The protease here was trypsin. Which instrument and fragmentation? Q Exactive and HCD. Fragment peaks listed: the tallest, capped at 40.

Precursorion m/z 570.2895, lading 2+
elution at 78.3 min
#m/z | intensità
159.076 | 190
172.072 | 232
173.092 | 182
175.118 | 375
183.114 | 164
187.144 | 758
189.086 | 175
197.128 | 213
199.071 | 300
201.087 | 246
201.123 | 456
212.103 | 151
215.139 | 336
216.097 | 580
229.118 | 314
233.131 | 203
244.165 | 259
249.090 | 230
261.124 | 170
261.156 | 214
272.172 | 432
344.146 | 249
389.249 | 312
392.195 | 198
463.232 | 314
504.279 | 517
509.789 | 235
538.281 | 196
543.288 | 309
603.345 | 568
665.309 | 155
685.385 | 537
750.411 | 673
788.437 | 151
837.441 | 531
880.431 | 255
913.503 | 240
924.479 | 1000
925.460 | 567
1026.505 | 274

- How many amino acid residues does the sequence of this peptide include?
  The peptide is 10 residues long.

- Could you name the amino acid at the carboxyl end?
  Residue: lysine (K).

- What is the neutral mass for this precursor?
  Taking the proton mass 1.00728 off the m/z and then multiplying by 2 gives 1138.564 Da.

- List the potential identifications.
  LTDAYLAMNK
P(correct): 98%

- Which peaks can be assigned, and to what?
  187.144 a2
215.139 b2
463.232 y4
1026.505 y9
261.156 y2
197.128 b2-H2O
392.195 y3

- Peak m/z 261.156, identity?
  That's y2 at m/z 261.156, in other words the last 2 residues (NK), charge 1+.

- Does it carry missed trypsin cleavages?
  No missed cleavages.

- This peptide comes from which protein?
  CRISPR type III-associated protein domain-containing protein (aq_382, O66703), residues 83 to 92.

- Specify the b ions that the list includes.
  b2.